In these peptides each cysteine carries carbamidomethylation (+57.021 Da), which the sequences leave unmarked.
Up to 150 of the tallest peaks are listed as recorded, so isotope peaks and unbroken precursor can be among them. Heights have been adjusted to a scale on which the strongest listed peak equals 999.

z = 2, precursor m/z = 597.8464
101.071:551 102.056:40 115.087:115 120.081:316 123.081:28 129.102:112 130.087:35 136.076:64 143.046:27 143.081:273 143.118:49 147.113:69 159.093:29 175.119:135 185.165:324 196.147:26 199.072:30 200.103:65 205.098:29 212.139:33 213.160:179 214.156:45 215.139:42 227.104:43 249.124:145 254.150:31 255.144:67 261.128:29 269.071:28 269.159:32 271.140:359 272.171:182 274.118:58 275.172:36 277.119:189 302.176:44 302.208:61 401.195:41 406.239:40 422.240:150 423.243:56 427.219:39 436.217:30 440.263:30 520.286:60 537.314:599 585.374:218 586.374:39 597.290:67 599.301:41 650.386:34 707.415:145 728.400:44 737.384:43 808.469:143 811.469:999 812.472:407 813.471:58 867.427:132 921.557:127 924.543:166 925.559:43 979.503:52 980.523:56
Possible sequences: {"AAQLPESLLPR": "99%"}
Precursor mass error: +1.2 ppm; Explained intensity: 47%; Backbone bonds with an ion: 6 of 10; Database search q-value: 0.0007; From protein: Violaxanthin deepoxidase (VDE, B7FUR6); Species: Phaeodactylum tricornutum; Measured neutral mass: 1193.678 Da
Fragment assignments: immonium Q = 101.071, immonium E = 102.056, a2 = 115.087, b2 = 143.081, y1 = 175.119, y2-NH3 = 255.144, b3 = 271.140, y2 = 272.171, y7 2+ = 406.239, int LPES = 427.219, y5 = 585.374, y5 isotope = 586.374, y7 = 811.469, y7 isotope = 812.472, y7 2nd isotope = 813.471, y8 = 924.543

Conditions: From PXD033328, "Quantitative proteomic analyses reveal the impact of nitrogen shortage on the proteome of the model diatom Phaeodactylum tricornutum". Biological source: Phaeodactylum tricornutum. Experimental condition: strain: Pt1 CCMP2561; material: cells; time: 7 days. Proteins were proteolysed with trypsin. MS/MS on Q Exactive HF, fragmentation by HCD.